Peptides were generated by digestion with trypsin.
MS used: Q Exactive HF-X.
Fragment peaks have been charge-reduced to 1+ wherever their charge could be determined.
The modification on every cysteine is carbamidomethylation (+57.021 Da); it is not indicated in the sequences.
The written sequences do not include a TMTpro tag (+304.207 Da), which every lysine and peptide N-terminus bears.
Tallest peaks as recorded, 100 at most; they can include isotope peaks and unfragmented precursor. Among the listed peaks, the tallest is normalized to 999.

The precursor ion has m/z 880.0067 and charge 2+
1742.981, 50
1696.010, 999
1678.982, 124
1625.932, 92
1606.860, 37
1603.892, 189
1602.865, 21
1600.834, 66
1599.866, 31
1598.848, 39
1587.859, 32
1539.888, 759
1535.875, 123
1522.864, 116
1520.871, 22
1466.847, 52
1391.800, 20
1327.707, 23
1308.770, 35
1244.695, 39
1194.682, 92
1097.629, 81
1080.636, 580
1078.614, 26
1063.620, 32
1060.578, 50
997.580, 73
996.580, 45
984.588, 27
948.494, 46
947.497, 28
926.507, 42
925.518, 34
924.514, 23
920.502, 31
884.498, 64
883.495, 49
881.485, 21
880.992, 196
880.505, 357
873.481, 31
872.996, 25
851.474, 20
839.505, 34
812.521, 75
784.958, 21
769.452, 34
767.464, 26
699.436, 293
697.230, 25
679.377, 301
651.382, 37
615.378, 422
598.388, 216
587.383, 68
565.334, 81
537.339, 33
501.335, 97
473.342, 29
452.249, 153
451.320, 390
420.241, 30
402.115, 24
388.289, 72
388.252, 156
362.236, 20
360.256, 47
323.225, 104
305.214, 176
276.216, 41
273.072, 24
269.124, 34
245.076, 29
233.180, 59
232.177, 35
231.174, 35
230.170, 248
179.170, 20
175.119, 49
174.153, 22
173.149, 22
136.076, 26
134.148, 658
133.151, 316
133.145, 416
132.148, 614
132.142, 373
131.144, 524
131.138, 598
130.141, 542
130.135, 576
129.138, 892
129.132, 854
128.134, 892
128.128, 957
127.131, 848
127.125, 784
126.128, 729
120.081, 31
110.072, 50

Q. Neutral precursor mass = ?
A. The calculation (m/z − 1.00728) × 2 returns 1757.999 Da.

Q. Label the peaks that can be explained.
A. 128.128 = tag reporter; 128.134 = tag reporter; 129.138 = tag reporter; 129.132 = tag reporter; 127.131 = tag reporter; 127.125 = tag reporter; 126.128 = tag reporter; 134.148 = tag reporter; 132.148 = tag reporter; 131.138 = tag reporter; 1080.636 = y7+; 130.135 = tag reporter; 130.141 = tag reporter; 131.144 = tag reporter; 615.378 = b3-CH4SO+; 133.145 = tag reporter; 451.320 = y1+; 132.142 = tag reporter; 133.151 = tag reporter; 679.377 = b3+; 699.436 = y3+; 598.388 = y2+; 305.214 = intact tag; 452.249 = b1+; 501.335 = b2-CH4SO+; 1194.682 = y8+; 565.334 = b2+; 1097.629 = b8-CH4SO+; 812.521 = y4+; 1060.578 = b7+; 883.495 = b6-CH4SO+; 996.580 = b7-CH4SO+; 1244.695 = b9-CH4SO+; 651.382 = a3+; 769.452 = b5-CH4SO+; 269.124 = NPG internal; 537.339 = a2+; 1063.620 = y7-NH3+; 120.081 = imm. F; 947.497 = b6+

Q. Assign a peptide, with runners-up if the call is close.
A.
1. M[Oxidation]LNPGNITFK [secure, 99%]

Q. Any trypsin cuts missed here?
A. Missed cleavages: none.